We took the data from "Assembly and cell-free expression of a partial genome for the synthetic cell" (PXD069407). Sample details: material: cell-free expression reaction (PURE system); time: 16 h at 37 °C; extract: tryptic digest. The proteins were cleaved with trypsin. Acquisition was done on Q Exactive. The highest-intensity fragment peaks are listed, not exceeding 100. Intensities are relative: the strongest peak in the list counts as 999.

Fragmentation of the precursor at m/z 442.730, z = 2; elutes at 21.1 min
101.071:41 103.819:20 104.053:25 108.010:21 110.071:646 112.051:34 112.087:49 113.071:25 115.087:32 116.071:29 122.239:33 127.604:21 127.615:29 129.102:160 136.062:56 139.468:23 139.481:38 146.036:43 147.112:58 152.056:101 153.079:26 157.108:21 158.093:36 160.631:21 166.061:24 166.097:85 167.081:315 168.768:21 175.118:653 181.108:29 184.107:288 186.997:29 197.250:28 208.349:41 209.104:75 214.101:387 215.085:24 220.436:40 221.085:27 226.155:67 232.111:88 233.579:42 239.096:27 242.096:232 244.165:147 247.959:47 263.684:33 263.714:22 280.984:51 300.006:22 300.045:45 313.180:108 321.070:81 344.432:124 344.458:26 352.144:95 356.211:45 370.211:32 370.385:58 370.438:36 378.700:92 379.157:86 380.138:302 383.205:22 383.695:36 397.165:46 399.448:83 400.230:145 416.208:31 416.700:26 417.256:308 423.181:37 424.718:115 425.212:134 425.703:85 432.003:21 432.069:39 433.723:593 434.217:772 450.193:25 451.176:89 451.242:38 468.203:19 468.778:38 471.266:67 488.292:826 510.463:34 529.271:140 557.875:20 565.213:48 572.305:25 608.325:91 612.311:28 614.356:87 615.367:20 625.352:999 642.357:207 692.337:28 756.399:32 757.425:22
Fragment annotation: 175.12 y1 +R; 417.26 y3 +NK; 488.29 y4 +A; 625.35 y5 +H; 313.18 y5^2; 756.40 y6 +M; 378.70 y6^2; 397.17 b3 +QMH; 468.20 b4 +A; 157.11 y1-H2O; 158.09 y1-NH3; 400.23 y3-NH3; 471.27 y4-NH3; 608.33 y5-NH3; 242.10 b2-H2O; 379.16 b3-H2O; 380.14 b3-NH3; 450.19 b4-H2O; 451.18 b4-NH3; 565.21 b5-NH3; 101.07 a1; 232.11 a2; 433.72 prec-H2O^2; 434.22 prec-NH3^2; 181.11 int. HA-CO; 209.10 int. HA; 451.24 int. HANK; 104.05 immonium M; 110.07 immonium H; 112.09 immonium R-NH3
Best hit: QMHANKR
Confidence in the match: 98%
Chemical formula: C35H61N15O10S
Matched intensity: 60%
Cleavages seen: 5 of 6
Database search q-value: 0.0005
From protein: Elongation factor G (fusA, P0A6N0)
Peptide ends: one end was not made by the enzyme